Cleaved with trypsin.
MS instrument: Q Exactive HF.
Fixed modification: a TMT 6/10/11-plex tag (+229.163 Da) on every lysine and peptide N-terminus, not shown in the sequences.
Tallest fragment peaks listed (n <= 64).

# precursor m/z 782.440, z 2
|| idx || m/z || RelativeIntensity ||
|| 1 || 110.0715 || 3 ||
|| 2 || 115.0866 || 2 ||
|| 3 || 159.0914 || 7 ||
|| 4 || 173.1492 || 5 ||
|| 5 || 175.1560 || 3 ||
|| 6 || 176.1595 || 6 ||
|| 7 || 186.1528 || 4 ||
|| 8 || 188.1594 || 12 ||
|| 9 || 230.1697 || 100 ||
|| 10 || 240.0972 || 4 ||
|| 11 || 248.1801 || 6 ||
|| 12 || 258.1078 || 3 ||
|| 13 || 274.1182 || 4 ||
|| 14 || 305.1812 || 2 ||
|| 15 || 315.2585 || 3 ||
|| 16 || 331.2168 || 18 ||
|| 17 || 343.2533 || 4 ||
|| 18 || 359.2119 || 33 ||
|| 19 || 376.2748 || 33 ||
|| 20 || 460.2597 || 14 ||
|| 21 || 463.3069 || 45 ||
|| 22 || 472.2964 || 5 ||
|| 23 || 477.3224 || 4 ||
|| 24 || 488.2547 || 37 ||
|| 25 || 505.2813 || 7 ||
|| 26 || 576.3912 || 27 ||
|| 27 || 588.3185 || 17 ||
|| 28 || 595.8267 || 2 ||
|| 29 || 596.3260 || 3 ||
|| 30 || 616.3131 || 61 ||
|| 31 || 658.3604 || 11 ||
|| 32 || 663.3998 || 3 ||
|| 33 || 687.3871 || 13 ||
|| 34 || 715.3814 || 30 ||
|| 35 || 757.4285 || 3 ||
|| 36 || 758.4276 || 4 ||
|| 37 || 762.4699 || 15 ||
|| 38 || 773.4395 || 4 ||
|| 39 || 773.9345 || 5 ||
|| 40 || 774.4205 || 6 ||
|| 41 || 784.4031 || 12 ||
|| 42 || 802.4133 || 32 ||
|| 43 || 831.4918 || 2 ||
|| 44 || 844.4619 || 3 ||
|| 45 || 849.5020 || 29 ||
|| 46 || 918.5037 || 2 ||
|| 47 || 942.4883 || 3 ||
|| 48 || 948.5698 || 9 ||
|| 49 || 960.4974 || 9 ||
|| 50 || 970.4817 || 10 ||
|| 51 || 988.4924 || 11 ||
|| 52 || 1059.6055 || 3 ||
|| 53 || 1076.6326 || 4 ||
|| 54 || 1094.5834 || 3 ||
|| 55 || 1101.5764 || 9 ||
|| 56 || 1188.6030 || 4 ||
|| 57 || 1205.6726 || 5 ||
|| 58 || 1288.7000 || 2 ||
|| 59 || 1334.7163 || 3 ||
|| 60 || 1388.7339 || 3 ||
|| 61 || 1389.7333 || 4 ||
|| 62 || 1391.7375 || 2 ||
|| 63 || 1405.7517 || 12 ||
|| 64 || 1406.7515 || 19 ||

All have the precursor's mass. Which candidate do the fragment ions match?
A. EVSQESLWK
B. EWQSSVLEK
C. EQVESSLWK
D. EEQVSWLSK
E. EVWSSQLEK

Select D (EEQVSWLSK).

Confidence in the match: firm
Marked peaks: 159.0914 immonium W, 230.1697 cleaved tag, 240.0972 internal EQ-H2O, 258.1078 internal EQ, 274.1182 internal SW, 331.2168 a1, 359.2119 b1, 376.2748 y1, 460.2597 a2, 463.3069 y2, 488.2547 b2, 576.3912 y3, 588.3185 a3, 616.3131 b3, 687.3871 a4, 715.3814 b4, 762.4699 y4, 773.4395 p-H2O++, 773.9345 p-NH3++, 774.4205 a5, 784.4031 b5-H2O, 802.4133 b5, 831.4918 y5-H2O, 849.5020 y5, 948.5698 y6, 960.4974 a6, 970.4817 b6-H2O, 988.4924 b6, 1059.6055 y7-NH3, 1076.6326 y7, 1101.5764 b7, 1188.6030 b8, 1205.6726 y8
Another precursor seems to contribute: LEADVSGRPPPTMTWTK [z=3] - 472.2964 b2, 477.3224 y2, 658.3604 b4, 663.3998 y3, 757.4285 b5, 844.4619 b6